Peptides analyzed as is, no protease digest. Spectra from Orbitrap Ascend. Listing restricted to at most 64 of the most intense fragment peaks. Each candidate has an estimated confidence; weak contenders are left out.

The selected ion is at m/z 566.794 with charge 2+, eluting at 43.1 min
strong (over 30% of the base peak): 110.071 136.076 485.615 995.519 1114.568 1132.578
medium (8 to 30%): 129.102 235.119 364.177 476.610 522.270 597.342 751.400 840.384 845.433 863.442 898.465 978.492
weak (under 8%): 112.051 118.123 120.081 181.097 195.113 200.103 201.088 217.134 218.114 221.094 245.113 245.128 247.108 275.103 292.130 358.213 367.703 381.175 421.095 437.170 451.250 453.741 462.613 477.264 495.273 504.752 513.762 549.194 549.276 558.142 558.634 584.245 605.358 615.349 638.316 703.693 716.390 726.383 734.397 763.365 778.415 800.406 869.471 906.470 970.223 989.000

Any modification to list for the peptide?
No modifications to list.

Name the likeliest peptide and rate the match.
HPFIKEYQA
Posterior probability: 0.99

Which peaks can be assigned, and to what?
mz,ion
218.11,y(2)
381.18,y(3)
638.32,y(5)
751.40,y(6)
898.47,y(7)
995.52,y(8)
235.12,b(2)
495.27,b(4)
522.27,b(8)++
200.10,y(2)-H2O
201.09,y(2)-NH3
978.49,y(8)-NH3
364.18,b(3)-H2O
477.26,b(4)-H2O
605.36,b(5)-H2O
734.40,b(6)-H2O
367.70,b(6)-H2O++
513.76,b(8)-NH3++
1132.58,prec
217.13,PF-CO internal
245.13,PF internal
292.13,YQ internal
358.21,PFI internal
615.35,PFIKE internal
778.42,PFIKEY internal
110.07,imm(H)
120.08,imm(F)
136.08,imm(Y)

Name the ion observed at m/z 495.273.
m/z 495.273: b(4), the first 4 residues (HPFI), charge 1+.